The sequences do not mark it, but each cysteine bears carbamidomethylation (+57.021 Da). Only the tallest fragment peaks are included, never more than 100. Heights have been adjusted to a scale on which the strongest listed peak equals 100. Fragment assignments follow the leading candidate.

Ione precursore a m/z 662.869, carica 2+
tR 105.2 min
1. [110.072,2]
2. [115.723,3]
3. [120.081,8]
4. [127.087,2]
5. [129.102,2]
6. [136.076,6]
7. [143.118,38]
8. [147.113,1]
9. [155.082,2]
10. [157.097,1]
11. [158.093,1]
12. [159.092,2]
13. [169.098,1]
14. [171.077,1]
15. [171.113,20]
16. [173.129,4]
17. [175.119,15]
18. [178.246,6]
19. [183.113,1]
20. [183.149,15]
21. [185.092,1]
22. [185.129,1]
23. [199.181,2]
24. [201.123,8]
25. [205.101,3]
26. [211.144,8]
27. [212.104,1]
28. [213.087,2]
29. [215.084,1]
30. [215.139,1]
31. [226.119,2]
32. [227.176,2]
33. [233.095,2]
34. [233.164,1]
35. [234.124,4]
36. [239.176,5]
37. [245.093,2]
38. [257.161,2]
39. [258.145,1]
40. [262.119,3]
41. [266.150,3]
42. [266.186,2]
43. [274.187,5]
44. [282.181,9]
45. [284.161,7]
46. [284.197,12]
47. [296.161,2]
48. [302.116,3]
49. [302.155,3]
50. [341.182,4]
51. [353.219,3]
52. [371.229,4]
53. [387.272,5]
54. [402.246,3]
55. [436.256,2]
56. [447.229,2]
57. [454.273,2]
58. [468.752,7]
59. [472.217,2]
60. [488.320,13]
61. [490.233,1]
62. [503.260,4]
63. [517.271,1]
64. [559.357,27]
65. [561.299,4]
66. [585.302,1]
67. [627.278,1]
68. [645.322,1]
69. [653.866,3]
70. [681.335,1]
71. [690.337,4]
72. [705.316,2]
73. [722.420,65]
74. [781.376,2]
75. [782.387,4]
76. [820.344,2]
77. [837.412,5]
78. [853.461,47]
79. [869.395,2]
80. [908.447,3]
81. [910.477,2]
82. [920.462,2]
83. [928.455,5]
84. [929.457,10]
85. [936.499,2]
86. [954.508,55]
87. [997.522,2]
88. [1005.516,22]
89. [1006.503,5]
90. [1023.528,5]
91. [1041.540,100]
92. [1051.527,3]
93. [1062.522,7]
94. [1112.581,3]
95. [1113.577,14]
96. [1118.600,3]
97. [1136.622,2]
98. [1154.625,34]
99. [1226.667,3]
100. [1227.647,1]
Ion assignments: 175.119 y1 +R, 274.187 y2 +V, 387.272 y3 +L, 488.320 y4 +T, 559.357 y5 +A, 722.420 y6 +Y, 853.461 y7 +M, 954.508 y8 +T, 1041.540 y9 +S, 1154.625 y10 +L, 171.113 b2 +GI, 284.197 b3 +L, 371.229 b4 +S, 837.412 b8, 158.093 y1-NH3, 257.161 y2-NH3, 936.499 y8-H2O, 468.752 y8-H2O^2, 1023.528 y9-H2O, 1136.622 y10-H2O, 266.186 b3-H2O, 353.219 b4-H2O, 585.302 b6-H2O, 920.462 b9-H2O, 143.118 a2, 653.866 p-H2O^2, 173.129 internal LS-CO, 183.113 internal LS-H2O, 199.181 internal IL-CO, 201.123 internal LS, 205.101 internal TM-CO, 215.084 internal TM-H2O, 215.139 internal TL, 227.176 internal IL, 233.095 internal TM, 136.076 imm Y
Sequence: GILSTMYATLVR
Estimated confidence: confident
Calculated monoisotopic mass: 1323.7221 Da
Cleavages seen: 10 of 11
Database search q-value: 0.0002

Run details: The material is from Moorella thermoacetica ATCC 39073. Recorded for this sample: strain: ATCC 39073. The proteins underwent trypsin digestion. Mass spectrometer Orbitrap Fusion Lumos, fragmentation HCD.